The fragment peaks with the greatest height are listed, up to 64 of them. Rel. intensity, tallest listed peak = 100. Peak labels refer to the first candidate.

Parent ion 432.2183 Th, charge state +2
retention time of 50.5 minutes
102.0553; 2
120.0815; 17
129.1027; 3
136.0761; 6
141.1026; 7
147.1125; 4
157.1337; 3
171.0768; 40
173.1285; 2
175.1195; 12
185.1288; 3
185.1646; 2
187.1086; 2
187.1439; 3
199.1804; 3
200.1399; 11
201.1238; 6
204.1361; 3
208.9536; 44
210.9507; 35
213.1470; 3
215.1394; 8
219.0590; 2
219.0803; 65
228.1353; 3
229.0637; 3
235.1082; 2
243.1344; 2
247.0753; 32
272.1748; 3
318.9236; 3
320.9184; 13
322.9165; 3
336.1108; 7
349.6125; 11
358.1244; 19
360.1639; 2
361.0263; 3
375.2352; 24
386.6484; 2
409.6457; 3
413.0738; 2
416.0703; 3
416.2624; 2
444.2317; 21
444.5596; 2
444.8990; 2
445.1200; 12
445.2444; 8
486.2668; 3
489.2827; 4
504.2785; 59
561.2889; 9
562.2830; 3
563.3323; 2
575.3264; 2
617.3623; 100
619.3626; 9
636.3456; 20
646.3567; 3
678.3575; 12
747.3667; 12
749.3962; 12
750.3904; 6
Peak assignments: 175.12 -> y1 +R, 375.24 -> y3 +SI, 504.28 -> y4 +E, 617.36 -> y5 +L, 247.08 -> b2 +DM, 360.16 -> b3 +L, 486.27 -> y4-H2O, 229.06 -> b2-H2O, 219.08 -> a2, 173.13 -> internal SI-CO, 201.12 -> internal SI, 215.14 -> internal LE-CO, 243.13 -> internal LE, 102.06 -> immonium E
Hits: {"DMLESIR": "medium"}
Measured neutral mass: 862.422 Da

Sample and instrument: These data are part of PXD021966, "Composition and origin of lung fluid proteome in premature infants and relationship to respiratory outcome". Sample origin: Homo sapiens. Recorded for this sample: material: tracheal aspirate; clinical group: intubated premature infant with lung injury. Digestion protease: trypsin. Note that the data were acquired on Q Exactive with HCD fragmentation.